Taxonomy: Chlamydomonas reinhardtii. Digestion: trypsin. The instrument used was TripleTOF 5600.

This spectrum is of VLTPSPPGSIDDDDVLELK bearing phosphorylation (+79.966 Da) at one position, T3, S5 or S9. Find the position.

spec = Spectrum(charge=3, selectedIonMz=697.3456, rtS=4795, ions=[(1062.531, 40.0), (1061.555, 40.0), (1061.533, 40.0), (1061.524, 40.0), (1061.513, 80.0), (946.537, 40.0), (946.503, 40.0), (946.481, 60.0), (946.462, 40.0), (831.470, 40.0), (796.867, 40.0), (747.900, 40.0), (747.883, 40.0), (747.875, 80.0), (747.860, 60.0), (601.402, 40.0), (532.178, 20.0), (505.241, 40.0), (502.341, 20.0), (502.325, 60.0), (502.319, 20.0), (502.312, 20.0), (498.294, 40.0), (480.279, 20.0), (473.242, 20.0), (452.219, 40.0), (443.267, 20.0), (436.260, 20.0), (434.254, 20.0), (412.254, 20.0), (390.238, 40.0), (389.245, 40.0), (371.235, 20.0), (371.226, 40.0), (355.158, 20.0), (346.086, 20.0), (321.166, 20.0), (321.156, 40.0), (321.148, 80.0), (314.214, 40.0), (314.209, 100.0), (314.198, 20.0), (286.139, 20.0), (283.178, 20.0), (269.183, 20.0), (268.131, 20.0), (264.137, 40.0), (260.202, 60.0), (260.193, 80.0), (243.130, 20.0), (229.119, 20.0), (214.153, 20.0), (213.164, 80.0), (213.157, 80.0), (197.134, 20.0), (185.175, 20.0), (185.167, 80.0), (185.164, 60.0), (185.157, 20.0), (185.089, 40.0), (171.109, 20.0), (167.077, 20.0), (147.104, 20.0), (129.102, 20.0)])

The location is S9: VLTPSPPGS(+79.97)IDDDDVLELK. Fits S9, not S5: b5 at 498.294 and y14(2+) at 796.867. For b3 at 314.209, b5 at 498.294 and y14(2+) at 796.867, S9 gives a match and placement on T3 gives none.

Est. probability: 95%
Other contenders: VLTPS(+79.97)PPGSIDDDDVLELK (confidence 5%)
Peak labels, taking the likeliest candidate: {"y1-18": 129.102, "a2": 185.164, "b2": 213.157, "y2": 260.193, "internal TPS-18": 268.131, "internal TPS": 286.139, "b3": 314.209, "y3-18": 371.226, "y3": 389.245, "b5-18": 480.279, "b5": 498.294, "y4": 502.325, "y5": 601.402, "y14-98(2+)": 747.875, "y14(2+)": 796.867, "y8": 946.481, "y9": 1061.513}